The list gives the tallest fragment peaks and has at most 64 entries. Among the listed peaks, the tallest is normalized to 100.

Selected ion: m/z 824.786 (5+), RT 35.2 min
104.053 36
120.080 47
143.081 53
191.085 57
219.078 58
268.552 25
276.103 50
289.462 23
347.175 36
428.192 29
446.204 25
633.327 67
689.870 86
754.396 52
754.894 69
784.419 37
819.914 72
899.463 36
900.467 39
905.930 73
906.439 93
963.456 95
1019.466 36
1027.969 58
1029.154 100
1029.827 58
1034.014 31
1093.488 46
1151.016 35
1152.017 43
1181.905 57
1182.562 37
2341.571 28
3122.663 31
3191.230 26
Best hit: SMGVAMSSATLPSKGGPIFDMEDGDMEIGMGIHGEPGVRR - 90%
Chemical formula: C172H279N49O58S5 | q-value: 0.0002 | Measured neutral mass: 4118.894 Da | Order taken from the database: S1-M2, V4-A5, S7-F19, G24-D25, G29-R40
Marked peaks: 104.053 (imm(M)), 120.080 (imm(F)), 191.085 (a2), 219.078 (b2), 276.103 (b3), 428.192 (b5-H2O), 446.204 (b5), 633.327 (y12++), 689.870 (y13++), 754.396 (y14++), 754.894 (y14++ M+1), 819.914 (y15++), 905.930 (y17++), 906.439 (y17++ M+1), 963.456 (y18++), 1019.466 (y19-NH3++), 1027.969 (y19++), 1093.488 (y20++), 1151.016 (y21++), 1181.905 (y34+++)

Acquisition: Sample origin: Eubacterium maltosivorans. The sample: material: cells; medium: basal medium with 2.5 g/L peptone and 2.5 g/L yeast extract; time: late exponential phase. The protease used was trypsin. Fragmentation: HCD; instrument: Orbitrap Exploris 480.